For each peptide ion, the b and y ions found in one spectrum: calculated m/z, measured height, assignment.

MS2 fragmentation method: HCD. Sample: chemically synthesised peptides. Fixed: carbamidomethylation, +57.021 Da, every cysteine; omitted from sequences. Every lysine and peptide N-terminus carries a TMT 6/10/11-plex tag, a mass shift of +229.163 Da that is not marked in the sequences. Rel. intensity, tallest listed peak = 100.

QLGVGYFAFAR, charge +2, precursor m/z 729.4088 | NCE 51
1100.59 : 2 y10
994.56 : 3 b7
847.49 : 20 b6
831.41 : 3 y7
684.42 : 82 b5
627.40 : 33 b4
528.33 : 79 b3
471.31 : 31 b2
464.26 : 8 y4
393.22 : 6 y3
358.23 : 100 b1
246.16 : 13 y2
175.12 : 84 y1

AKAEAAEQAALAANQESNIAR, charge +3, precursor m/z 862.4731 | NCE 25
1585.79 : 1 y15
1512.88 : 2 b11
1456.75 : 3 y14
1399.79 : 3 b10
1328.69 : 10 y13
1257.65 : 15 y12
1206.15 : 7 b20++
1186.62 : 18 y11
1170.63 : 7 b19++
1129.66 : 4 b7
1114.09 : 4 b18++
1073.53 : 40 y10
1057.07 : 3 b17++
1013.55 : 7 b16++
1002.50 : 39 y9
1000.62 : 2 b6
949.03 : 7 b15++
931.46 : 25 y8
929.58 : 1 b5
885.00 : 9 b14++
827.98 : 25 b13++
817.42 : 8 y7
792.46 : 63 b12++
756.94 : 74 b11++
728.88 : 1 y14++
700.40 : 100 b10++
689.36 : 9 y6
664.88 : 56 b9++
629.36 : 36 b8++
593.81 : 4 y11++
565.33 : 17 b7++
560.32 : 8 y5
537.27 : 2 y10++
500.81 : 6 b6++
473.28 : 2 y4
466.23 : 1 y8++
465.29 : 4 b5++
429.78 : 5 b4++
359.24 : 3 y3
301.21 : 1 b1
246.16 : 7 y2
175.12 : 6 y1

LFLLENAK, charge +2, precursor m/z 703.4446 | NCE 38
1063.63 : 42 y7
1030.61 : 10 b7
959.58 : 19 b6
916.57 : 47 y6
845.53 : 28 b5
803.48 : 59 y5
716.49 : 35 b4
690.40 : 58 y4
603.41 : 66 b3
561.36 : 47 y3
490.32 : 100 b2
447.31 : 28 y2
376.28 : 45 y1
343.25 : 92 b1

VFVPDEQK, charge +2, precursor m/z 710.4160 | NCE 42
1091.59 : 3 y7
944.53 : 4 y6
916.50 : 1 b6
845.46 : 38 y5
787.46 : 6 b5
748.40 : 5 y4
633.38 : 22 y3
575.38 : 26 b3
504.33 : 15 y2
476.31 : 100 b2
376.28 : 26 y1
329.24 : 98 b1

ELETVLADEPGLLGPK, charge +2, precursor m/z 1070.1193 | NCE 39
1667.94 : 1 y14
1538.90 : 2 y13
1496.80 : 3 b12
1437.85 : 2 y12
1383.72 : 4 b11
1338.78 : 6 y11
1229.65 : 20 b9
1225.70 : 8 y10
1154.66 : 8 y9
1100.60 : 35 b8
1039.63 : 12 y8
985.58 : 17 b7
914.54 : 33 b6
910.59 : 45 y7
813.54 : 6 y6
801.46 : 52 b5
756.52 : 7 y5
702.39 : 61 b4
643.43 : 35 y4
601.34 : 54 b3
530.35 : 100 y3
473.33 : 64 y2
472.30 : 26 b2
376.28 : 19 y1
359.21 : 52 b1

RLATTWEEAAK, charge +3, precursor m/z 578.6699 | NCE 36
1358.73 : 4 b10
1348.73 : 2 y10
1287.69 : 5 b9
1216.65 : 8 b8
1164.61 : 2 y8
1087.61 : 15 b7
1063.56 : 3 y7
962.51 : 13 y6
958.57 : 13 b6
776.44 : 55 y5
772.49 : 21 b5
679.87 : 9 b10++
671.44 : 4 b4
647.39 : 83 y4
644.35 : 37 b9++
608.83 : 95 b8++
570.39 : 3 b3
544.31 : 94 b7++
518.35 : 96 y3
479.79 : 32 b6++
447.31 : 100 y2
386.75 : 24 b5++
386.27 : 6 b1
376.28 : 75 y1
336.22 : 5 b4++
285.70 : 2 b3++
259.68 : 2 y3++
250.18 : 1 b2++
224.16 : 6 y2++
193.64 : 5 b1++

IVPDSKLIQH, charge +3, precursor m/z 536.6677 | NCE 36
726.96 : 20 b9++
662.93 : 31 b8++
654.40 : 9 b4
606.39 : 51 b7++
583.84 : 2 y8++
549.85 : 45 b6++
477.80 : 3 y6++
442.32 : 20 b2
397.22 : 2 y3
284.14 : 5 y2
156.08 : 100 y1